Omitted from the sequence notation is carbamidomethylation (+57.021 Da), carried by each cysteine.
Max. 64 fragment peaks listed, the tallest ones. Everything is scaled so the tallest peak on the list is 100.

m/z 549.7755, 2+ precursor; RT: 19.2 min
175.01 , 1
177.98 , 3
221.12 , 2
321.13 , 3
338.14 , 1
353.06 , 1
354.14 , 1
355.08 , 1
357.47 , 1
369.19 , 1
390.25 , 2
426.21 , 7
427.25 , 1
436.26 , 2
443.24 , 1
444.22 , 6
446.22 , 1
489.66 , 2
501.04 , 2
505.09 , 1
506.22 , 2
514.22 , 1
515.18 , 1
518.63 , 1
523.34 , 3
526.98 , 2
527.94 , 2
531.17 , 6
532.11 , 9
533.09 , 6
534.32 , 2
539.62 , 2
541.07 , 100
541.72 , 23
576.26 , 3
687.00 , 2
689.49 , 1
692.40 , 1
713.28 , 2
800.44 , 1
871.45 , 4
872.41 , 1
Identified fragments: y4 at 390.25, y5 at 576.26, y8 at 871.45, b5 at 523.34, parent-18^2 at 541.07, parent-17^2 at 541.72, y8 isotope at 872.41
ID: QVASHWGGTR [0.99]
Modifications: none; Molecular formula: C47H71N17O14; Monoisotopic mass: 1097.5366 Da; Precursor error: -0.2 ppm; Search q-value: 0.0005

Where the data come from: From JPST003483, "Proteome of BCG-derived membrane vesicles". Sample species: Mycobacterium tuberculosis variant bovis BCG. The protein sample was treated with trypsin for digestion. MS instrument: LTQ Orbitrap Velos Pro. Fragments were measured at unit resolution, so match them within 0.5 m/z.